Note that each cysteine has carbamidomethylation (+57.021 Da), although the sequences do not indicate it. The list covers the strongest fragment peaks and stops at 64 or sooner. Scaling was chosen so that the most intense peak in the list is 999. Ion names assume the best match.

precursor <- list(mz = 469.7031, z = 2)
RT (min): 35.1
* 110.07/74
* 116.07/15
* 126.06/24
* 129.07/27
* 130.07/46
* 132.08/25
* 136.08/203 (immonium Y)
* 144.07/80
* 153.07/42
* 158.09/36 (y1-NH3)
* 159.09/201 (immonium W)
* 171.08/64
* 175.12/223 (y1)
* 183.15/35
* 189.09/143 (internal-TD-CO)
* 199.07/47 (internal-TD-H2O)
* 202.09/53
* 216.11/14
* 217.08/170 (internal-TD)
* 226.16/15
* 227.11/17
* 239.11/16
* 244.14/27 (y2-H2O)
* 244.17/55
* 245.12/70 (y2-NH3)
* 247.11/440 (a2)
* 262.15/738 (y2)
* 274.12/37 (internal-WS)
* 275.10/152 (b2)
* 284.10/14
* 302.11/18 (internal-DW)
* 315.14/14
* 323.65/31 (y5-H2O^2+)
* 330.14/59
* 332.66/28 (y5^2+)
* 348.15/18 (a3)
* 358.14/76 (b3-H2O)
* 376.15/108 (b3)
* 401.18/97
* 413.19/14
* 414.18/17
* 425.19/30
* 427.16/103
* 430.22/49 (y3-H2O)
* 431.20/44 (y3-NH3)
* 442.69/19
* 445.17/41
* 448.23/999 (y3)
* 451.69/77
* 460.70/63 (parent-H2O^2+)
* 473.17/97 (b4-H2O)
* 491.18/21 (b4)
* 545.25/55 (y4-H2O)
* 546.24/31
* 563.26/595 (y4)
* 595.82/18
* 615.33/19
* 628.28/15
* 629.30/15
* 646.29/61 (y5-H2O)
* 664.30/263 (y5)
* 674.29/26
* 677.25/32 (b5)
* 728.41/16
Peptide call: (-17.03)-QYTDWSR (almost certain, 99%)
Modified residues: cyclisation to pyroglutamate on the N-terminus | Chemical formula: C42H55N11O14 | Precursor mass error: -1.4 ppm | Intensity explained: 80% | Bonds covered: 5 of 6 | Protein: U3 small nucleolar RNA-associated protein 4 homolog (UTP4, Q969X6) | Location: 559-565 | Observed mass: 937.392 Da | Stretches of unproven order: Q1-Y2

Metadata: The biological source of the sample is Homo sapiens. The sample was digested using trypsin. Fragmentation used: HCD.